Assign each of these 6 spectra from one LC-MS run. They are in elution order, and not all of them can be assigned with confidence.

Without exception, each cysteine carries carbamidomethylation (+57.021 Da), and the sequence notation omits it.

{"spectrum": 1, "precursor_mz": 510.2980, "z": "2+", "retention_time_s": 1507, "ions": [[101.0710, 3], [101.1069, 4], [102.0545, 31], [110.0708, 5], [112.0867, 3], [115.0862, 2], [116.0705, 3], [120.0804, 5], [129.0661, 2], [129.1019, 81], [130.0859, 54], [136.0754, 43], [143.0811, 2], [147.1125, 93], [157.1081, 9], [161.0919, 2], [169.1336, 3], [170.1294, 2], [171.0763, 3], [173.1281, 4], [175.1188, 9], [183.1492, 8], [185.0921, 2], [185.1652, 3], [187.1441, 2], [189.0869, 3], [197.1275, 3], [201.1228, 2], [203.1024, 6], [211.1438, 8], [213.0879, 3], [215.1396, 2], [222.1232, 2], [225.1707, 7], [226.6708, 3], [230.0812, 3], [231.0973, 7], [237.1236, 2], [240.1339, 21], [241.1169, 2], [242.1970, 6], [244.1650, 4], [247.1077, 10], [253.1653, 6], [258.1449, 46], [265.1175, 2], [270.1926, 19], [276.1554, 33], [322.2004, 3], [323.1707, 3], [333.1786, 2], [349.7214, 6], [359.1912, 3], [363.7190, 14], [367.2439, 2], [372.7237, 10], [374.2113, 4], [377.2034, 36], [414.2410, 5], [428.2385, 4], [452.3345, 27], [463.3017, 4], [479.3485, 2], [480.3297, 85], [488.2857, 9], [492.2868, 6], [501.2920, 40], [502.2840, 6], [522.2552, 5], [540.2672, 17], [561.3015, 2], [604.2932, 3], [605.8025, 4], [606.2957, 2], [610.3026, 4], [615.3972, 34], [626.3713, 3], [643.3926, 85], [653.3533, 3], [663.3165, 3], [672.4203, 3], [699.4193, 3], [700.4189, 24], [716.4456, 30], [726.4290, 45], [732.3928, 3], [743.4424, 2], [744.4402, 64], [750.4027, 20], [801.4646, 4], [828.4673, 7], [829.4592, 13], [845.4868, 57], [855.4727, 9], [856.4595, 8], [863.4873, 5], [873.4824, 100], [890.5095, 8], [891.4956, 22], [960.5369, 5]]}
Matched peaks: nothing assigned
Assignment: no reliable match

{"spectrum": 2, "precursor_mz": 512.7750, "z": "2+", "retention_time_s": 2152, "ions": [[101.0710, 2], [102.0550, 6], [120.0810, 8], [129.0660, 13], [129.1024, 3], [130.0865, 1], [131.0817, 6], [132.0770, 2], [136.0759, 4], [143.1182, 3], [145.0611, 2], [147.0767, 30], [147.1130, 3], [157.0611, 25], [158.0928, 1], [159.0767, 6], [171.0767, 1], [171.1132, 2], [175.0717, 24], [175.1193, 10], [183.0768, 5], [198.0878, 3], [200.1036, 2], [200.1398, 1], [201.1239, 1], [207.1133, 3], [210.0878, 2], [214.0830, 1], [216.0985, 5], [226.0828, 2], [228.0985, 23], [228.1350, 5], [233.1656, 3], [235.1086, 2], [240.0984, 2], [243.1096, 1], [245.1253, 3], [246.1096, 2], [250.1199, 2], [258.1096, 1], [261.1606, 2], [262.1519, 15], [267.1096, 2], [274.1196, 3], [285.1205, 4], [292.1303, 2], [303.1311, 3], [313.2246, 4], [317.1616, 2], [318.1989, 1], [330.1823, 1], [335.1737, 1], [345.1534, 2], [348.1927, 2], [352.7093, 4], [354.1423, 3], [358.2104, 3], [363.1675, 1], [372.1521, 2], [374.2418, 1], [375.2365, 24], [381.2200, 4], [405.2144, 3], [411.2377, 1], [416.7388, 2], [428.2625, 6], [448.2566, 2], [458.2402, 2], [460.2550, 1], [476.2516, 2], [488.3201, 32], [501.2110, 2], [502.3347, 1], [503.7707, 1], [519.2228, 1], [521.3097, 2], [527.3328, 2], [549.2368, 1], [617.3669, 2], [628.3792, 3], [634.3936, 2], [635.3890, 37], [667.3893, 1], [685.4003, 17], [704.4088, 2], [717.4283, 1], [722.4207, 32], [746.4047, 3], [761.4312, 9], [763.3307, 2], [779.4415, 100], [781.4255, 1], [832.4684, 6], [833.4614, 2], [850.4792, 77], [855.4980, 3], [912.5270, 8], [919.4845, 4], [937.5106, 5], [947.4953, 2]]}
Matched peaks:
147.1130,y1
374.2418,y3
521.3097,y4
261.1606,y4++
634.3936,y5
781.4255,y6
243.1096,b2
129.1024,y1-H2O
130.0865,y1-NH3
617.3669,y5-NH3
717.4283,y6-CH4SO
226.0828,b2-NH3
101.0710,immonium Q
120.0810,immonium F
Assignment: NQM(+15.99)IFNLK at M+1
Confidence: 0.40

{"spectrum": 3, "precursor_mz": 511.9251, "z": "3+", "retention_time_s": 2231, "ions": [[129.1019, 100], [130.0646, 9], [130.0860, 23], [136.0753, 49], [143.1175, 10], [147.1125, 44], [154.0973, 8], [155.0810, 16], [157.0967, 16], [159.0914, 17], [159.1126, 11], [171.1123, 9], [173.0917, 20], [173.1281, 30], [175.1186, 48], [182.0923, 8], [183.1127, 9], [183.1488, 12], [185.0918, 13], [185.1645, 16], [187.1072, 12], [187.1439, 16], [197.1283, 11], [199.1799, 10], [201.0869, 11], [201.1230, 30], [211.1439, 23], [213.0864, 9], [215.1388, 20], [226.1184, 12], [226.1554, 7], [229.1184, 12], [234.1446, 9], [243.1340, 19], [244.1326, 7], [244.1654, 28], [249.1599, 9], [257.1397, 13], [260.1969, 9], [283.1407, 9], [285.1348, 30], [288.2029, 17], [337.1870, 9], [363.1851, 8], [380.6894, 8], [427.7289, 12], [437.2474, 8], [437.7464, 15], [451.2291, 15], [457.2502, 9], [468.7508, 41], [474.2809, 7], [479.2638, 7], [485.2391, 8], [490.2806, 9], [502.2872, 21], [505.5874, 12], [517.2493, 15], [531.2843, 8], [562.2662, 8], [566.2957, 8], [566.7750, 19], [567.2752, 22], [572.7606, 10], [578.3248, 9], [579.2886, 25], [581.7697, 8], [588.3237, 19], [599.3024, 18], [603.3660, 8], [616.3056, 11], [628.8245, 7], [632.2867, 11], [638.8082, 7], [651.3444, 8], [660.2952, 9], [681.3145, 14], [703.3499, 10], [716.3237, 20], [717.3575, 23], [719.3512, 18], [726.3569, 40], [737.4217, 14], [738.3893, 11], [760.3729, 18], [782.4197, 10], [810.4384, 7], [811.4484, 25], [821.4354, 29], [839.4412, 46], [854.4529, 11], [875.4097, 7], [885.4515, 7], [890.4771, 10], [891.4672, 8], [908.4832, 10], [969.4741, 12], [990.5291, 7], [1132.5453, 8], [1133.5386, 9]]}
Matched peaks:
175.1186,y1
451.2291,y3
226.1184,y3++
579.2886,y4
726.3569,y5
854.4529,y6
427.7289,y6++
969.4741,y7
485.2391,y7++
1132.5453,y8
566.7750,y8++
616.3056,y9++
562.2662,y4-NH3
182.0923,b2-H2O
283.1407,b3-H2O
660.2952,b6-H2O
136.0753,immonium Y
567.2752,y8++ 13C
Assignment: QATVYDKFQFER at M+2
Confidence: 0.99
Elemental formula: C70H102N18O21
Calculated mass: 1530.7467 Da
Bonds covered: 8 of 11
Residues the ladder does not order: Q1-T3, F10-E11

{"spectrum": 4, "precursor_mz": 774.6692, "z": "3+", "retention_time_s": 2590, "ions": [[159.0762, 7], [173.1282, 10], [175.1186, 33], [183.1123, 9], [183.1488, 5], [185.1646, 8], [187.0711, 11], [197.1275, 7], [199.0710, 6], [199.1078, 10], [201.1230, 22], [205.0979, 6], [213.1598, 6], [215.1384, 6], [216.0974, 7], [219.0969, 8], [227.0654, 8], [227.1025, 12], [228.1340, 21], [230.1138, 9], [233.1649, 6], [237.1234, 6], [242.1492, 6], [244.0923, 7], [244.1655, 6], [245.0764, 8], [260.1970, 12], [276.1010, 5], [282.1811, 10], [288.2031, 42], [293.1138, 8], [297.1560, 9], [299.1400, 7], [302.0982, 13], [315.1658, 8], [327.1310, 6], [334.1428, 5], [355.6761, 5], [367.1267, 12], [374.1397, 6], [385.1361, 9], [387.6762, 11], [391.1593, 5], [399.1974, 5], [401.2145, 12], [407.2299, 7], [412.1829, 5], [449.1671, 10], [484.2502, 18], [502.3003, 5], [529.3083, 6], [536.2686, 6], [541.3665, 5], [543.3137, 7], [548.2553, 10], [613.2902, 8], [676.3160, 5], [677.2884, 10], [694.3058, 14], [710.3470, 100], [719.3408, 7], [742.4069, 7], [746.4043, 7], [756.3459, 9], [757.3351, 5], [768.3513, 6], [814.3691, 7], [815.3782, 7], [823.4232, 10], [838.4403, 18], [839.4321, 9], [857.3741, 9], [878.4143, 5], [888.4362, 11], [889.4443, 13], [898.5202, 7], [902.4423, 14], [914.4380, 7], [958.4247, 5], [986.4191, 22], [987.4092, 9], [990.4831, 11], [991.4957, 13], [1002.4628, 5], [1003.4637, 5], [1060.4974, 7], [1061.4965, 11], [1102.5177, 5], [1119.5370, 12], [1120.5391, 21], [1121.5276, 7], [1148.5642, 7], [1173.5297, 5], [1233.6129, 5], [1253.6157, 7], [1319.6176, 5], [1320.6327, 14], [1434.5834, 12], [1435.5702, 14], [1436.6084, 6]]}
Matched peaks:
175.1186,y1
401.2145,y3
548.2553,y4
677.2884,y5
387.6762,y6++
1002.4628,y8
694.3058,b6
857.3741,b7
986.4191,b8
1434.5834,b12
484.2502,y4-CH4SO
710.3470,y6-CH4SO
756.3459,y6-H2O
355.6761,y6-CH4SO++
412.1829,b4-H2O
958.4247,a8
1003.4637,y8 13C
Assignment: KEDGTYYEFGEDIPEM(+15.99)PER at M+1
Confidence: 0.90
Elemental formula: C101H145N23O38S
Calculated mass: 2319.9842 Da
Bonds covered: 10 of 18
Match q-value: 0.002
Residues the ladder does not order: K1-Y6, F9-E11, P17-E18

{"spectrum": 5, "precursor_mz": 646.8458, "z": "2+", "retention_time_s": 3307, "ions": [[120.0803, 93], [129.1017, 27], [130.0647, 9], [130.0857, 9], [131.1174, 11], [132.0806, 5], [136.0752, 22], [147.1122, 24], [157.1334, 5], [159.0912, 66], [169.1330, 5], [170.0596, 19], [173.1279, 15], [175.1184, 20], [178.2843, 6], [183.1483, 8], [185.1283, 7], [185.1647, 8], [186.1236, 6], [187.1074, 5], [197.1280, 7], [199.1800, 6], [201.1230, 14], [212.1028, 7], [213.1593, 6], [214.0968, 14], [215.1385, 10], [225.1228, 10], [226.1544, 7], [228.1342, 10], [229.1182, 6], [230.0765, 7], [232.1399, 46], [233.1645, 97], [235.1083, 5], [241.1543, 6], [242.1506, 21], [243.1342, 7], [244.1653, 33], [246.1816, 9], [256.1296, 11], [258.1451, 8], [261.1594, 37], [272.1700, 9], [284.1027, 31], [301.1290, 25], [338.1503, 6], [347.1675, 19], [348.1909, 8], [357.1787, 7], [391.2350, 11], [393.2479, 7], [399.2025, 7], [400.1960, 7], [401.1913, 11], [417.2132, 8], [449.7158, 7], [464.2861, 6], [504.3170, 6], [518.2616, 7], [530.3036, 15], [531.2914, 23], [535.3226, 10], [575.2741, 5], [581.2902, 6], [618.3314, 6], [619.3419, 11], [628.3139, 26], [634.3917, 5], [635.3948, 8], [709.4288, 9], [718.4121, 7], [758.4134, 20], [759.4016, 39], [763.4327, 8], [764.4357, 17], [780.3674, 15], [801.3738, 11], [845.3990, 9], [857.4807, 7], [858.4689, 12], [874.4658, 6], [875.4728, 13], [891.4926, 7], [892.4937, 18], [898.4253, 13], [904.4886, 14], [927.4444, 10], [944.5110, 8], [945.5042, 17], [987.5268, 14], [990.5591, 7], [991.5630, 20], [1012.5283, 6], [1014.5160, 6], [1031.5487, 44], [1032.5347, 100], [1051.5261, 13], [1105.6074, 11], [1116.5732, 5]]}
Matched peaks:
147.1122,y1
246.1816,y2
393.2479,y3
464.2861,y4
535.3226,y5
634.3917,y6
763.4327,y7
301.1290,b2
400.1960,b3
129.1017,y1-H2O
130.0857,y1-NH3
874.4658,y8-H2O
284.1027,b2-NH3
120.0803,immonium F
159.0912,immonium W
635.3948,y6 13C
764.4357,y7 13C
875.4728,y8-H2O 13C
Assignment: WNVEEVAAFVK at M+1
Confidence: 0.90
Elemental formula: C61H90N14O17
Calculated mass: 1290.6608 Da
Bonds covered: 9 of 10
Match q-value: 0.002
Residues the ladder does not order: W1-N2
Probable co-eluting peptide: LQM(+15.99)WVDIFPK, 2+, precursor 646.84. Ions: b2 242.1506, y2 244.1653, y3 391.2350, y4 504.3170, y5 619.3419, y6 718.4121, y7 904.4886, y8 1051.5261

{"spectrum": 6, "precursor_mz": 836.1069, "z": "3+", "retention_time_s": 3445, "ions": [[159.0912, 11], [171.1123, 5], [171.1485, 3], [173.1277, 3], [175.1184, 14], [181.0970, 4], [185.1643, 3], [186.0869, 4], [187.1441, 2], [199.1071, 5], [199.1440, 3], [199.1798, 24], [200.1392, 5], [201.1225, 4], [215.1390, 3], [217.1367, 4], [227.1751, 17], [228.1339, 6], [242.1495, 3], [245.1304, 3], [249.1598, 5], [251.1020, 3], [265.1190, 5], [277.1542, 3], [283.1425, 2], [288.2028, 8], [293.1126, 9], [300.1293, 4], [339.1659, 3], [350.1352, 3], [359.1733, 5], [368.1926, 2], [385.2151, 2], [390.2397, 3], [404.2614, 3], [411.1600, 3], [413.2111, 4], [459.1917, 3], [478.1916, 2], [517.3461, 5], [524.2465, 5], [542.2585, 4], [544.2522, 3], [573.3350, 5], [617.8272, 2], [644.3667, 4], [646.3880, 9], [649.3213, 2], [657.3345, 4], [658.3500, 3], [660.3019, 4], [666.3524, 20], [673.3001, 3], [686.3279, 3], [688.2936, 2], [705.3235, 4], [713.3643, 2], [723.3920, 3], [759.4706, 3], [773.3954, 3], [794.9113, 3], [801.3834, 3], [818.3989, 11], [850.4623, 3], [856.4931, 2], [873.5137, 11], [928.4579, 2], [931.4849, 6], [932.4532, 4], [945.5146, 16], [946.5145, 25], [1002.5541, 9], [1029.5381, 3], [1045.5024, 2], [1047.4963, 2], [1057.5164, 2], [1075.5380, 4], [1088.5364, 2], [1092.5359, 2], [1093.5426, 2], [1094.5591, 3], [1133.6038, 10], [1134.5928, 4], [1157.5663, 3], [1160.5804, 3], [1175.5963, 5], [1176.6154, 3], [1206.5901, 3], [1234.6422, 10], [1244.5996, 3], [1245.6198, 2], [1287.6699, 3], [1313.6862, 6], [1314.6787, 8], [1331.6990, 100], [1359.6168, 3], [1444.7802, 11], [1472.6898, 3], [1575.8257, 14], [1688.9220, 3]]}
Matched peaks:
175.1184,y1
404.2614,y3
646.3880,y5
759.4706,y6
873.5137,y7
1002.5541,y8
1133.6038,y9
1234.6422,y10
617.8272,y10++
1331.6990,y11
666.3524,y11++
1444.7802,y12
1575.8257,y13
1688.9220,y14
227.1751,b2
390.2397,b3
818.3989,b7
931.4849,b8
856.4931,y7-NH3
1313.6862,y11-H2O
1314.6787,y11-NH3
801.3834,b7-NH3
1045.5024,b9-NH3
199.1798,a2
171.1123,PT-CO internal
173.1277,VT-CO internal
181.0970,PT-H2O internal
186.0869,GQ internal
199.1071,PT internal
200.1392,NI-CO internal
201.1225,VT internal
217.1367,IM-CO internal
228.1339,NI internal
245.1304,IM internal
249.1598,LY-CO internal
265.1190,YE-CO internal
277.1542,LY internal
293.1126,YE internal
300.1293,GQN internal
350.1352,YEG internal
359.1733,NIM internal
413.2111,GQNI internal
459.1917,PTME internal
478.1916,YEGQ internal
Assignment: ILYEGQNIMIPTMENLE(+14.02)VTKR
Confidence: 0.35
Alternatives: ILYEGQNIMIPTMENLEVTK(+14.02)R, probability 0.25
The peaks do not settle the modification site.

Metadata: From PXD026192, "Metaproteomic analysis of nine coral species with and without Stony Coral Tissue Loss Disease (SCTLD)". The sample: organism: Meandrina meandrites; material: coral nubbin (tissue with skeleton). Proteins were digested with trypsin. Measurements were performed with Orbitrap Fusion Lumos as the instrument.